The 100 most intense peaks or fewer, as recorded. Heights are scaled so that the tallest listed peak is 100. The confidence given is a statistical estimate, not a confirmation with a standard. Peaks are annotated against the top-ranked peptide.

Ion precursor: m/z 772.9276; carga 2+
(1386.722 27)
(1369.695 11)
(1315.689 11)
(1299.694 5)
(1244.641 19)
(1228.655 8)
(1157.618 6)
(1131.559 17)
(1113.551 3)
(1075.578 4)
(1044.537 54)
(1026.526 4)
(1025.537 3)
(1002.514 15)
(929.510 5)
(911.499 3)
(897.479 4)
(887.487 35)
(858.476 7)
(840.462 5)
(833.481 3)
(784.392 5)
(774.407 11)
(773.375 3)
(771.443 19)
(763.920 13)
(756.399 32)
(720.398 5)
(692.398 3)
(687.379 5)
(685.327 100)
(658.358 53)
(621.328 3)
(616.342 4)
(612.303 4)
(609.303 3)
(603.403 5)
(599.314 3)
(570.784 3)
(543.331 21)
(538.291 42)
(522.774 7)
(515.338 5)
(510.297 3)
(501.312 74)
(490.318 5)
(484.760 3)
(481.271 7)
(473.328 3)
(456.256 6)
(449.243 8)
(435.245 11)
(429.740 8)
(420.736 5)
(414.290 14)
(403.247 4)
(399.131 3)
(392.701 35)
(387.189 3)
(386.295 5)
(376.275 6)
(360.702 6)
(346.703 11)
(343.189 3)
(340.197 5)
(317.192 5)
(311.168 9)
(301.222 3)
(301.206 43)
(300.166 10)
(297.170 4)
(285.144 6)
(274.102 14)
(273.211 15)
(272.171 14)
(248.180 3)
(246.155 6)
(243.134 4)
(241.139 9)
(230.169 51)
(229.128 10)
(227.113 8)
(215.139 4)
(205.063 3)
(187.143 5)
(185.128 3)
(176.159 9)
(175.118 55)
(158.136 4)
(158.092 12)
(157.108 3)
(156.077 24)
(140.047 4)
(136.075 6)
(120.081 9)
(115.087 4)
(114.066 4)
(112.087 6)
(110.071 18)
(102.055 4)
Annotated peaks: 112.087 [immonium R-NH3] | 157.108 [y1-H2O] | 158.092 [y1-NH3] | 175.118 [y1] | 185.128 [int(LA)] | 215.139 [int(LQ[Deamidated]-CO)] | 229.128 [y2-NH3] | 230.169 [intact tag] | 243.134 [int(LQ[Deamidated])] | 246.155 [y2] | 273.211 [a1] | 274.102 [int(SAD)] | 300.166 [y3-NH3] | 301.206 [b1] | 317.192 [y3] | 386.295 [a2] | 387.189 [int(DLSA)] | 414.290 [b2] | 435.245 [y9-H2O^2+] | 501.312 [y5] | 515.338 [a3] | 543.331 [b3] | 599.314 [y6-NH3] | 616.342 [y6] | 658.358 [b4] | 687.379 [y7] | 756.399 [y8-H2O] | 763.920 [parent-H2O^2+] | 840.462 [b6-H2O] | 858.476 [b6] | 887.487 [y9] | 911.499 [b7-H2O] | 929.510 [b7] | 1002.514 [y10] | 1026.526 [b8-H2O] | 1044.537 [b8] | 1113.551 [y11-H2O] | 1131.559 [y11] | 1157.618 [b9] | 1228.655 [b10] | 1244.641 [y12] | 1299.694 [b11]
Match: [TMT6plex]-ALQ[Deamidated]DLSADLAAAR
Posterior probability: 0.99
Also possible: none in contention
Calculated monoisotopic mass: 1543.8409 Da; Mass error: -0.1 ppm; Explained intensity: 55%; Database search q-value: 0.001; Protein: FERM domain-containing protein (NEMVEDRAFT_v1g247943, A7SXF9); Location: 525-537; Species: Nematostella vectensis; Observed mass: 1543.841 Da; Order not shown by the fragments: L5-S6

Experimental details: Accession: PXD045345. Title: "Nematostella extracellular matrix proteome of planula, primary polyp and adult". The sample was taken from Nematostella vectensis. Recorded for this sample: material: decellularized mesoglea (extracellular matrix). Digestion enzyme: trypsin. The instrument was Q Exactive.